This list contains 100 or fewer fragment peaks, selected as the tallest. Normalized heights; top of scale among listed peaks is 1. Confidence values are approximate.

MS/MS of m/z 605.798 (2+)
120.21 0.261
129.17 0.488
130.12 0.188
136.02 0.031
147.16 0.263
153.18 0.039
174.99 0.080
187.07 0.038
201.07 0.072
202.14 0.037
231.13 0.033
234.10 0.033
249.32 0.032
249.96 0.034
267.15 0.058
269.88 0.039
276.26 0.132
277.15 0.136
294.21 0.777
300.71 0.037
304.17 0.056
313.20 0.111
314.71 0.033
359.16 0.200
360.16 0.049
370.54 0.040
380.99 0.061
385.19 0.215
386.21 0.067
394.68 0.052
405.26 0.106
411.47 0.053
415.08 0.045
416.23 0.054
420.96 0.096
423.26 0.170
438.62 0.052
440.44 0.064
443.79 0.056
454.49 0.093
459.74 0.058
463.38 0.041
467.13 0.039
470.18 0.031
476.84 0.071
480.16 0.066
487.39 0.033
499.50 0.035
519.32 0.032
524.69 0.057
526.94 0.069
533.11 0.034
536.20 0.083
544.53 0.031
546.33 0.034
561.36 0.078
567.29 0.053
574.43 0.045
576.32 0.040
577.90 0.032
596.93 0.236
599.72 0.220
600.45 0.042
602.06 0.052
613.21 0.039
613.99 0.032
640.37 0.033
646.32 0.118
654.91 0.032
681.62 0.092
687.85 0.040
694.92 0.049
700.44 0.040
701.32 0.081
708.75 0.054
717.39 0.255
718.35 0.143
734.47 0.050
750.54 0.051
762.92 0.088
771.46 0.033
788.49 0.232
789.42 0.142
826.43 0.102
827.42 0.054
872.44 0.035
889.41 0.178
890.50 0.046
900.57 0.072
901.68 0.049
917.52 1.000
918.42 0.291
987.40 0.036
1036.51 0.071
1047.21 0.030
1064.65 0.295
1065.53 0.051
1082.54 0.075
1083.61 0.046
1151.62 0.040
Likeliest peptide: RIDTC(+57.02)AAEFK (prob. 99%)
Mods: carbamidomethylation on C5
Formula: C51H83N15O17S
Share of listed intensity explained: 56%
Cleavages seen: 6 of 9
Ions assigned: {"120.21": "Imm-F", "129.17": "a1", "147.16": "y1", "276.26": "y2-H2O", "277.15": "y2-NH3", "294.21": "y2", "385.19": "b3", "386.21": "b3 M+1", "405.26": "y3-H2O", "423.26": "y3", "596.93": "p-H2O 2+", "646.32": "b5", "700.44": "b6-NH3", "717.39": "b6", "718.35": "b6 M+1", "771.46": "b7-NH3", "788.49": "b7", "789.42": "b7 M+1", "826.43": "y7", "827.42": "y7 M+1", "917.52": "b8", "918.42": "b8 M+1", "1064.65": "b9", "1065.53": "b9 M+1"}

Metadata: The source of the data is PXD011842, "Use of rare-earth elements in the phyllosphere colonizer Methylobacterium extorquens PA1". The sample originates from Methylorubrum extorquens PA1. Recorded for this sample: strain: PA1; material: bacterial cells. The peptides result from digestion with trypsin. Recorded with HCD fragmentation (instrument: Orbitrap Fusion). Fragment m/z values are accurate only to about 0.5.